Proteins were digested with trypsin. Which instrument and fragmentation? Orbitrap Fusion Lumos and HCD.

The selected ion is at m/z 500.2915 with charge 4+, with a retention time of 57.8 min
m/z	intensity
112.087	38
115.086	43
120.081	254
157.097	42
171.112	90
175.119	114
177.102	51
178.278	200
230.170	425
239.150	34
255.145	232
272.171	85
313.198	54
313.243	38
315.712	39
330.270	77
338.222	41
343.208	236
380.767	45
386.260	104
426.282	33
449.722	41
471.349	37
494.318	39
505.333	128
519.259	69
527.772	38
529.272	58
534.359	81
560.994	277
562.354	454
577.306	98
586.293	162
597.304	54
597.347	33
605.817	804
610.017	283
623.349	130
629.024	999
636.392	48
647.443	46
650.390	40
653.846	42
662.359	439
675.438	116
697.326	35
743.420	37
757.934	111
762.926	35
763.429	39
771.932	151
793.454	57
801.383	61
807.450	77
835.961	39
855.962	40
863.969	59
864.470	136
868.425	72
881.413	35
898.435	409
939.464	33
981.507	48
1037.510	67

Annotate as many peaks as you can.
m/z 175.119: y1 +R
m/z 272.171: y2 +P
m/z 343.208: y3 +A
m/z 529.272: y5 +GE
m/z 586.293: y6 +G
m/z 801.383: y8 +SQ
m/z 898.435: y9 +P
m/z 449.722: y9++
m/z 527.772: y10++ +R
m/z 577.306: y11++ +V
m/z 605.817: y12++ +G
m/z 662.359: y13++ +L
m/z 560.994: y14+++ +K[+229.1629]
m/z 610.017: y15+++ +F
m/z 629.024: y16+++ +G
m/z 171.112: b2 +IG
m/z 675.438: b4 +FK[+229.1629]
m/z 338.222: b4++
m/z 255.145: y2-NH3
m/z 697.326: y7-NH3
m/z 881.413: y9-NH3
m/z 1037.510: y10-NH3
m/z 519.259: y10-NH3++
m/z 597.304: y12-NH3++
m/z 653.846: y13-NH3++
m/z 647.443: a4
m/z 157.097: internal GV
m/z 313.198: internal GVR
m/z 426.282: internal LGVR
m/z 471.349: internal K[+229.1629]L
m/z 505.333: internal FK[+229.1629]
m/z 562.354: internal GFK[+229.1629]
m/z 112.087: immonium R-NH3
m/z 120.081: immonium F
m/z 230.170: tag ion

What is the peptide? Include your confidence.
IGFK[+229.1629]LGVRPSQGGEAPR
Probability correct: 99%

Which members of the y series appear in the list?
y1, y2, y3, y5, y6, y8, y9, y10, y11, y12, y13, y14, y15 and y16.

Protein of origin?
Fibronectin (FN1, Q28275, Canis lupus), residues 1077 to 1093.

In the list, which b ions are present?
b2 and b4.